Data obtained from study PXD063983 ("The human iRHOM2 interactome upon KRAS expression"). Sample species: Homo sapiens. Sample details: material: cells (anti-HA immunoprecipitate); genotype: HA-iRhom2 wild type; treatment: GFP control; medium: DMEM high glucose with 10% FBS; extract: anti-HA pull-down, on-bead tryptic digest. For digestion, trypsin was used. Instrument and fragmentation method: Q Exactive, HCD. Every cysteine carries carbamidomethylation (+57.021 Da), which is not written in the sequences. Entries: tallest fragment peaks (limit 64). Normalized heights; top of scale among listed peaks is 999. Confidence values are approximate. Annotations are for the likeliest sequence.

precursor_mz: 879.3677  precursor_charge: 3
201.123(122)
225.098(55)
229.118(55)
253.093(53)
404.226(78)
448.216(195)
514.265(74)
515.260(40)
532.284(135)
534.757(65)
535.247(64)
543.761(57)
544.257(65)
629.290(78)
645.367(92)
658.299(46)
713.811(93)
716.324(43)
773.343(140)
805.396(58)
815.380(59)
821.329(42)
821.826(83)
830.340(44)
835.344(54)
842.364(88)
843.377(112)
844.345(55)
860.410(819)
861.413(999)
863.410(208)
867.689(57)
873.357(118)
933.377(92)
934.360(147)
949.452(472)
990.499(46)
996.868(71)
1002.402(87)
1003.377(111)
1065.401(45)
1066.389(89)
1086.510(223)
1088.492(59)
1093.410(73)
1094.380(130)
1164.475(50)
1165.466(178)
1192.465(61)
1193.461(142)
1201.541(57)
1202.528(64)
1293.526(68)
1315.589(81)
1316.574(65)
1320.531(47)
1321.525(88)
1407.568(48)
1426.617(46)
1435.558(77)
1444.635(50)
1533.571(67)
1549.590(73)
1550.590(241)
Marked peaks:
m/z 201.12: a2
m/z 229.12: b2
m/z 404.23: y3
m/z 514.27: b4
m/z 515.26: y4-NH3
m/z 532.28: y4
m/z 534.76: y9-H2O^2
m/z 535.25: y9-NH3^2
m/z 543.76: y9^2
m/z 544.26: y9^2+i
m/z 629.29: b5
m/z 645.37: y5
m/z 658.30: y11^2
m/z 713.81: y12-H2O^2
m/z 716.32: b6
m/z 773.34: b7
m/z 805.40: y6
m/z 873.36: precursor-H2O^3
m/z 933.38: b8
m/z 949.45: y8
m/z 1086.51: y9
m/z 1093.41: b9
m/z 1164.48: a10
m/z 1192.47: b10
m/z 1201.54: y10
m/z 1293.53: a11
m/z 1315.59: y11
m/z 1321.53: b11
m/z 1407.57: a12
m/z 1426.62: y12-H2O
m/z 1435.56: b12
m/z 1444.64: y12
m/z 1533.57: b13-NH3
m/z 1550.59: b13
Rank 1: DLERDSGCCVQ(+0.98)NDHSGCIQTQR [55%]; DLERDSGCCVQN(+0.98)DHSGCIQTQR [35%]
The peaks do not settle the modification site.
Protein match: Inactive rhomboid protein 2 (RHBDF2, Q6PJF5) | Residues: 492-513 | Neutral mass: 2635.081 Da